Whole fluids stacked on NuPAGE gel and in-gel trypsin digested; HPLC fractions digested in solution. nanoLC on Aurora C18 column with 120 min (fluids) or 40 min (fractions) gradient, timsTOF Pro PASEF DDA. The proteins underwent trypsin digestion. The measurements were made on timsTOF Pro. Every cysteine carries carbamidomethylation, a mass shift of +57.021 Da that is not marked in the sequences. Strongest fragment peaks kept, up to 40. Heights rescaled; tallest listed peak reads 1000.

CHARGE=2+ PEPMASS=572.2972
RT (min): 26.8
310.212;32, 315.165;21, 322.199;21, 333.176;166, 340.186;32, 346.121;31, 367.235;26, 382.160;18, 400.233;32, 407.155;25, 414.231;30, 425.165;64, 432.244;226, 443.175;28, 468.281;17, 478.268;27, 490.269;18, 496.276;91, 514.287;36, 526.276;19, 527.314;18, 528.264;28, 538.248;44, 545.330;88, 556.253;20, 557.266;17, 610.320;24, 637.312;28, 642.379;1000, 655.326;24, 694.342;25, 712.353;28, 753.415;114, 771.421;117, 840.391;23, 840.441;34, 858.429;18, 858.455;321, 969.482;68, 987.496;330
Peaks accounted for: 333.176 [y3], 432.244 [y4], 545.330 [y5], 642.379 [y6], 771.421 [y7], 858.455 [y8], 987.496 [y9], 712.353 [b7], 315.165 [y3-H2O], 414.231 [y4-H2O], 527.314 [y5-H2O], 753.415 [y7-H2O], 840.441 [y8-H2O], 969.482 [y9-H2O], 694.342 [b7-H2O], 310.212 [int(PLV)], 340.186 [int(EPL)], 346.121 [int(ESE)], 367.235 [int(PLVG)], 443.175 [int(ESEP)], 496.276 [int(PLVGE)]
Top hit: GVESEPLVGEK
Certainty: confident, 99%
Could also be: none close
Share of listed intensity explained: 85%
Precursor neutral mass: 1142.580 Da